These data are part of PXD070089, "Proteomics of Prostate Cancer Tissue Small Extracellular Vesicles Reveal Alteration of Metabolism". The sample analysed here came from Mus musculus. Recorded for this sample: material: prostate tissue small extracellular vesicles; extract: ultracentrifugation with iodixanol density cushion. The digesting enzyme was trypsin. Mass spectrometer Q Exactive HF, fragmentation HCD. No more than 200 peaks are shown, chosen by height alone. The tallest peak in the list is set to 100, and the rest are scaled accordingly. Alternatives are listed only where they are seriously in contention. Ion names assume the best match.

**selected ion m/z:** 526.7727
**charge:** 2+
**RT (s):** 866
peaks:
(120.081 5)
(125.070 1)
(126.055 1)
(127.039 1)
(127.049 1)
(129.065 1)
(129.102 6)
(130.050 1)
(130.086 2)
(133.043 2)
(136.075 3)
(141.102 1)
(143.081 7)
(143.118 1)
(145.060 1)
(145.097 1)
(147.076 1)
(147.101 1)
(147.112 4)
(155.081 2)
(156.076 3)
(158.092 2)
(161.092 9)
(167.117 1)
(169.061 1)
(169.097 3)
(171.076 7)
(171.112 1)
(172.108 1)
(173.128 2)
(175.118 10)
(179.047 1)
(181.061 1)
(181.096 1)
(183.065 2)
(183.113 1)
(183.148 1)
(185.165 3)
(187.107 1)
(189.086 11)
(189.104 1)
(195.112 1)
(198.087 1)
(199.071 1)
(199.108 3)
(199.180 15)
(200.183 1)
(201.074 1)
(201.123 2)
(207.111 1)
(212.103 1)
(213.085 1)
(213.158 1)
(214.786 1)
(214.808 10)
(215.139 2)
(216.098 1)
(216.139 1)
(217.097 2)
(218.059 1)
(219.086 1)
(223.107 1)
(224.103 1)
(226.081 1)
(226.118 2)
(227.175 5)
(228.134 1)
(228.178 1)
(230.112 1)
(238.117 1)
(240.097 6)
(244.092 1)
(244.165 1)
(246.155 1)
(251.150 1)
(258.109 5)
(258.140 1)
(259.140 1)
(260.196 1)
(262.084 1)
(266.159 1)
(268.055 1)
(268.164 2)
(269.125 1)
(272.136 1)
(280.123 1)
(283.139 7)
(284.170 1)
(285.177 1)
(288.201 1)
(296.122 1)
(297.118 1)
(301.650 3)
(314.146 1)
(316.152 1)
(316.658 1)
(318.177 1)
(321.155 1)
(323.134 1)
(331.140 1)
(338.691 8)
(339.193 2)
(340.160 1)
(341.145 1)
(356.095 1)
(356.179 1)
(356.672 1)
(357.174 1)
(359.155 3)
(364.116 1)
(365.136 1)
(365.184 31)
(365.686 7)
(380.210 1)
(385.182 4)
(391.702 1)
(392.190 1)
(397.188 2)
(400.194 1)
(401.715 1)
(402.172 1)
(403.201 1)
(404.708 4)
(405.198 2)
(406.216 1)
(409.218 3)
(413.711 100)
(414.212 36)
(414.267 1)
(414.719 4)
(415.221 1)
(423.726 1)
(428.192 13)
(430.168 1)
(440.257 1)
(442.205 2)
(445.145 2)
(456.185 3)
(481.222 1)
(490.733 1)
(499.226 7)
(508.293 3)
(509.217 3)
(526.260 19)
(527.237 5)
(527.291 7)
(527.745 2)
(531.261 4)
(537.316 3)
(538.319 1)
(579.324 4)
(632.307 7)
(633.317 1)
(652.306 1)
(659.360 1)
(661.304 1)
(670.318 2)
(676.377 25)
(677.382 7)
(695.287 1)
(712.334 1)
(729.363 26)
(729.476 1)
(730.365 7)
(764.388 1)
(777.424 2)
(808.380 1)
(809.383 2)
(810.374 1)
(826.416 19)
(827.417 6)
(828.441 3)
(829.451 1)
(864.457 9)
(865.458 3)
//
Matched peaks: 175.118 y1, 246.155 y2, 409.218 y3, 579.324 y5, 676.377 y6, 338.691 y6^2, 777.424 y7, 864.457 y8, 189.086 b2, 158.092 y1-NH3, 392.190 y3-NH3, 380.210 y7-H2O^2, 423.726 y8-H2O^2, 171.076 b2-H2O, 258.109 b3-H2O, 359.155 b4-H2O, 161.092 a2, 268.164 internal PAV, 357.174 internal STPA, 136.075 immonium Y, 339.193 y6^2 13C, 677.382 y6 13C, 865.458 y8 13C
Leading candidate: STSTPAVYAR
Confidence: confident
Mods: none | Chemical formula: C45H73N13O16 | Calculated mass: 1051.5298 Da | Matched intensity: 19% | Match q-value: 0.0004 | Order not fixed by the main ion series: S1-T2, A6-V7